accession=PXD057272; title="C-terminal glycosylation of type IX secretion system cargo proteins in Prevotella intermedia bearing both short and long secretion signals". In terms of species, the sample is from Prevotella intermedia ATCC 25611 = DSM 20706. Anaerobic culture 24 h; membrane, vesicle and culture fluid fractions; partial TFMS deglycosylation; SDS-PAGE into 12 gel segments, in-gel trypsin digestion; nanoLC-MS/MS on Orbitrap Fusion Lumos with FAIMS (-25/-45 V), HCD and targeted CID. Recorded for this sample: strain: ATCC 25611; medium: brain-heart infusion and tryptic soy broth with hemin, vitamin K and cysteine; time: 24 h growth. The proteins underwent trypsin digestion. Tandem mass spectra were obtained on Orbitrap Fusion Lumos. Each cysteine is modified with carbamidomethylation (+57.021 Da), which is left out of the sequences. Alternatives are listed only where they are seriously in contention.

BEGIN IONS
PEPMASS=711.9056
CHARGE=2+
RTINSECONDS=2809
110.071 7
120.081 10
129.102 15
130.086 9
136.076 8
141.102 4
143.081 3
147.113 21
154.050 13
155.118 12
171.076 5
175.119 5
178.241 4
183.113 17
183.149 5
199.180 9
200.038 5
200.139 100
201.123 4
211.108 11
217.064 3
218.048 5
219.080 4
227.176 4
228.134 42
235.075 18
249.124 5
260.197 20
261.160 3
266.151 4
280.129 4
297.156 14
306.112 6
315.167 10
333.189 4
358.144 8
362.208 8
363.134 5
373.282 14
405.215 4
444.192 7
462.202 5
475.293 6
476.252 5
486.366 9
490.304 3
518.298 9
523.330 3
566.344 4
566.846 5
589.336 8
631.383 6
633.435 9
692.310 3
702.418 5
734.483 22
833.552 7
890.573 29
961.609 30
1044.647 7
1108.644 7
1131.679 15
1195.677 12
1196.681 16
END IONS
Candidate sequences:
1. NLSM(ox)AGVTFIIIK	confident
Error: +1.0 ppm
Matched intensity: 80%
Cleavages seen: 11 of 12
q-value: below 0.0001
Organism: Prevotella intermedia
Peak assignments: 200.14: a2, 228.13: b2, 961.61: y9, 890.57: y8, 734.48: y6, 147.11: y1, 260.20: y2, 235.08: int. SM(ox), 183.11: int. LS-H2O, 1196.68: y11 M+1, 129.10: y1-H2O, 1131.68: y11-CH4SO, 373.28: y3, 297.16: b3-H2O, 1195.68: y11, 211.11: b2-NH3, 120.08: F immonium, 315.17: b3, 130.09: y1-NH3, 486.37: y4, 633.44: y5, 199.18: int. II-CO, 589.34: y11-H2O++, 362.21: int. TFI, 1108.64: y10, 1044.65: y10-CH4SO, 444.19: b4-H2O, 833.55: y7, 306.11: int. SM(ox)A, 475.29: int. TFII, 249.12: int. TF, 462.20: b4, 363.13: int. SM(ox)AG, 405.22: int. GVTF, 227.18: int. II, 219.08: int. M(ox)A, 201.12: int. LS, 261.16: int. FI, 217.06: int. SM(ox)-H2O